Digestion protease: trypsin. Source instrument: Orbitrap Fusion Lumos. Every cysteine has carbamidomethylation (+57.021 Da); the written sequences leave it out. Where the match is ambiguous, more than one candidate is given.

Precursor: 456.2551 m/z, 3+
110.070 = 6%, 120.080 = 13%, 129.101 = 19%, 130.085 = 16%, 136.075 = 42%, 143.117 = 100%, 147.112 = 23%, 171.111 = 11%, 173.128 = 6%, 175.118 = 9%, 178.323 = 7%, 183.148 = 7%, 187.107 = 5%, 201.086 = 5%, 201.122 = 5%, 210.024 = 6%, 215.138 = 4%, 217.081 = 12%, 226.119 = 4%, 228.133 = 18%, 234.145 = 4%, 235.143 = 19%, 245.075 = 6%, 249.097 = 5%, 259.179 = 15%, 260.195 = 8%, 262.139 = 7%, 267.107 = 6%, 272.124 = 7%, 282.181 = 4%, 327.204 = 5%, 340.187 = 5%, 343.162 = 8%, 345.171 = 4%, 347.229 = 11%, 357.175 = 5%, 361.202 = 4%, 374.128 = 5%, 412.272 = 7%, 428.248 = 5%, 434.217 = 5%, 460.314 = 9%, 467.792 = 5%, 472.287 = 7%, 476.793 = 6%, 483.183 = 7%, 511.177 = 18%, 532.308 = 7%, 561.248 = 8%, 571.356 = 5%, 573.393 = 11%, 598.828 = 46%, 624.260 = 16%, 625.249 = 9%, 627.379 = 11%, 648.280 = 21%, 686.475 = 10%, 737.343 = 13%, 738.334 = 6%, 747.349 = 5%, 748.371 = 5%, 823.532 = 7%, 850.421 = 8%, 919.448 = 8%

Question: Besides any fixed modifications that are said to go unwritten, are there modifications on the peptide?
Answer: None.

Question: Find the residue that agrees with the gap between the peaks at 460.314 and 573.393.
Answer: Spacing 113.079 -> leucine or isoleucine (L/I), residue mass 113.084.

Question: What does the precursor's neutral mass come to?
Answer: With 1.00728 as the proton mass, (m/z − 1.00728) × 3 = 1365.743 Da.

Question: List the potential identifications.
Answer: GIDEEHILLSIK
Probability correct: 0.99

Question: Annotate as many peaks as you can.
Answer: 147.112: y1, 260.195: y2, 347.229: y3, 460.314: y4, 573.393: y5, 686.475: y6, 823.532: y7, 412.272: y7++, 476.793: y8++, 598.828: y10++, 171.111: b2, 129.101: y1-H2O, 130.085: y1-NH3, 467.792: y8-H2O++, 532.308: y9-H2O++, 143.117: a2, 511.177: internal DEEH, 110.070: immonium H

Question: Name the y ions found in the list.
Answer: y1, y2, y3, y4, y5, y6, y7, y8 and y10.